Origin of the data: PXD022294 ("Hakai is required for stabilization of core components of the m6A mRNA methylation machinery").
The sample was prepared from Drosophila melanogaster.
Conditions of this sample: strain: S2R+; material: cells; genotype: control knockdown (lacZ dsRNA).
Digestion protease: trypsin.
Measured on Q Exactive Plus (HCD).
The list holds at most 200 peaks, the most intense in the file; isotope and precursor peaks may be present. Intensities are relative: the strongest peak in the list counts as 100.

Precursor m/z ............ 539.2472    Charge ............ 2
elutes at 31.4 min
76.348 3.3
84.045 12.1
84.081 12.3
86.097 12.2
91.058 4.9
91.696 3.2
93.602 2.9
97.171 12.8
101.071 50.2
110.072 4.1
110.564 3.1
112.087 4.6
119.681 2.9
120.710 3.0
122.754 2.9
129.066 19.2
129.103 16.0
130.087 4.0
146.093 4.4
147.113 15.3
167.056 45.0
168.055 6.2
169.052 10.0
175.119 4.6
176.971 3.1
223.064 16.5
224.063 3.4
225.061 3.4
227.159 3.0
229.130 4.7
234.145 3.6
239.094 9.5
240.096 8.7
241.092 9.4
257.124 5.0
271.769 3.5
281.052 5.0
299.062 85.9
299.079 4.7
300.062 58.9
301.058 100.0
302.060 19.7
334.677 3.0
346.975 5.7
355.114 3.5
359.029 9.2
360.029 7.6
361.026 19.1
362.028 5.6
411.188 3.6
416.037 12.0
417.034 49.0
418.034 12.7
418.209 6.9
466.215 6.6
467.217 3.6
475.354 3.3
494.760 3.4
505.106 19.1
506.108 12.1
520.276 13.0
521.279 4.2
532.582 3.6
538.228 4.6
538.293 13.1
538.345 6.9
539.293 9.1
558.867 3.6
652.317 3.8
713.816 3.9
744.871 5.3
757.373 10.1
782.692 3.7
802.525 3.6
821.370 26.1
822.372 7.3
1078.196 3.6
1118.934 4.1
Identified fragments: 147.113 -> y(1), 234.145 -> y(2), 821.370 -> y(7), 411.188 -> y(7) 2+, 129.066 -> b(2), 257.124 -> b(3), 129.103 -> y(1)-H2O, 130.087 -> y(1)-NH3, 757.373 -> y(7)-CH4SO, 466.215 -> y(8)-H2O 2+, 101.071 -> a(2), 229.130 -> a(3), 84.045 -> immonium Q-NH3, 84.081 -> immonium K-NH3, 86.097 -> immonium L/I, 822.372 -> y(7) M+1
Sequence: GAQPDM[Oxidation]DLSK
ID confidence: high
Modifications: oxidation on M6; Mass error: -0.9 ppm; Explained intensity: 23%; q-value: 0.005; Observed mass: 1076.480 Da